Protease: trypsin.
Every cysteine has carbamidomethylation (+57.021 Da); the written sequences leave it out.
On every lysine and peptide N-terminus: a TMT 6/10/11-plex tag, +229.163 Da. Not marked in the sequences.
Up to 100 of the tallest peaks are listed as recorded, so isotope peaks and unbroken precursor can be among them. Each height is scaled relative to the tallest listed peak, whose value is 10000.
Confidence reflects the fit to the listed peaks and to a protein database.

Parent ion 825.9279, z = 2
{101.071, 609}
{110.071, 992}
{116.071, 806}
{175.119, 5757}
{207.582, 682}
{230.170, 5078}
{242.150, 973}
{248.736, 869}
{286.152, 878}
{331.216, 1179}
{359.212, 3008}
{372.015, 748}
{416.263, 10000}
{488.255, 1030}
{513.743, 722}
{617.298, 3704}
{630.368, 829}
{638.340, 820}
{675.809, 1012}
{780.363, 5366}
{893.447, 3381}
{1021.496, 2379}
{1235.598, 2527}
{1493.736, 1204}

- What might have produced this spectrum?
  EEEYLQVDLQR (prob. 0.99)

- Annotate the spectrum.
  175.12 (y1+) | 416.26 (y3+) | 359.21 (b1+) | 488.26 (b2+) | 617.30 (b3+) | 780.36 (b4+) | 893.45 (b5+) | 1021.50 (b6+) | 1235.60 (b8+) | 286.15 (y2-NH3+) | 331.22 (a1+) | 242.15 (internal-LQ) | 101.07 (imm(Q)) | 230.17 (intact tag)

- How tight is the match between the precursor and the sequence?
  The deviation from the calculated m/z of 825.9305 is -3.1 ppm.

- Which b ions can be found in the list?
  b1, b2, b3, b4, b5, b6 and b8.

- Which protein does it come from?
  Epithelial discoidin domain-containing receptor 1 (DDR1, Q08345), residues 83 to 93.

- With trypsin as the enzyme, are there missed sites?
  No, none.